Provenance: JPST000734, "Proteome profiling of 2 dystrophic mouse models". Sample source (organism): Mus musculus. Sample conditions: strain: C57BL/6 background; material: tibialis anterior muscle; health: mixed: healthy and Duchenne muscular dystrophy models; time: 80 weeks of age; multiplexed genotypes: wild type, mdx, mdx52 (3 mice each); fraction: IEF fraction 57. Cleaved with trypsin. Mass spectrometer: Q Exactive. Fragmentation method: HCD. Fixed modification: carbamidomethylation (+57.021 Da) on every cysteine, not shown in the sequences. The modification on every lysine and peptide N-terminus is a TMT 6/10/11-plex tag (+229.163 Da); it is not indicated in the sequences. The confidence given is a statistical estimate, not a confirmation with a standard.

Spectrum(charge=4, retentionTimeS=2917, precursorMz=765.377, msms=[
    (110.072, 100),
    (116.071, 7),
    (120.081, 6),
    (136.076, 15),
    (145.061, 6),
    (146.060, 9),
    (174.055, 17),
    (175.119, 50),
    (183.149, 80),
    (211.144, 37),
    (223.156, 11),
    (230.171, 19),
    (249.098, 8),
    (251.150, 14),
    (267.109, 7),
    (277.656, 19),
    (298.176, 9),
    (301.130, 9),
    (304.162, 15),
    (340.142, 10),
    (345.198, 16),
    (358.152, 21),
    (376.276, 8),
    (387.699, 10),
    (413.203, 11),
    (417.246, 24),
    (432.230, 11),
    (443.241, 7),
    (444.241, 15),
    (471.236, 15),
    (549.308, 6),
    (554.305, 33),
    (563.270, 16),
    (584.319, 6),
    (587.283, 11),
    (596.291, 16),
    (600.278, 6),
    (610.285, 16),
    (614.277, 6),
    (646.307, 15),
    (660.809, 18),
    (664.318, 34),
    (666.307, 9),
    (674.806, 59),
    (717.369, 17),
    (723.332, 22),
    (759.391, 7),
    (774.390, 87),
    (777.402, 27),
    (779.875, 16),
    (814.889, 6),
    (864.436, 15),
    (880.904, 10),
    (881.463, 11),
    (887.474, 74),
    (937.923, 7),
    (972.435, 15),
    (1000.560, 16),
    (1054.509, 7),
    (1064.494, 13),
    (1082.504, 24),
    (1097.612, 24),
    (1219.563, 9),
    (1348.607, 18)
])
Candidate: DSMTISW[Dioxidation]HEPLSDGGSPILGYHIER - highly likely
Mods: dioxidation on W7; Molecular formula: C131[13C]4H205N34[15N]O44S; Monoisotopic mass: 3057.4705 Da; Share of listed intensity explained: 88%; Backbone bonds with an ion: 22 of 24; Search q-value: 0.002; Source protein: Titin (Ttn, A2ASS6); Position in protein: 23062-23086; Protein's organism: Mus musculus; Neutral mass: 3057.479 Da; Order not shown by the fragments: S12-D13
Peak identities: 110.07 = H immonium | 774.39 = y6 | 183.15 = PL-CO internal | 887.47 = y7 | 674.81 = b9 2+ | 175.12 = y1 | 211.14 = PL internal | 664.32 = b4 | 554.31 = y4 | 777.40 = b5 | 417.25 = y3 | 1082.50 = b7 | 1097.61 = y9 | 723.33 = b10 2+ | 358.15 = GYH internal | 277.66 = y4 2+ | 230.17 = whole tag | 1348.61 = b9 | 717.37 = y5 | 345.20 = b1 | 563.27 = b3 | 610.29 = b8 2+ | 1000.56 = y8 | 779.88 = b11 2+ | 136.08 = Y immonium | 646.31 = b4-H2O | 444.24 = y7 2+ | 304.16 = y2 | 471.24 = LGYH internal | 972.44 = b16-H2O 2+ | 864.44 = b6 | 251.15 = HI internal | 1064.49 = b7-H2O | 223.16 = HI-CO internal | 413.20 = PLSD internal | 432.23 = b2 | 387.70 = y6 2+ | 880.90 = b13 2+ | 1219.56 = b8 | 298.18 = PLS internal | 301.13 = YH internal | 249.10 = HE-H2O internal | 267.11 = HE internal | 1054.51 = a7 | 937.92 = b15 2+ | 759.39 = b5-H2O | 549.31 = y9 2+ | 145.06 = GS internal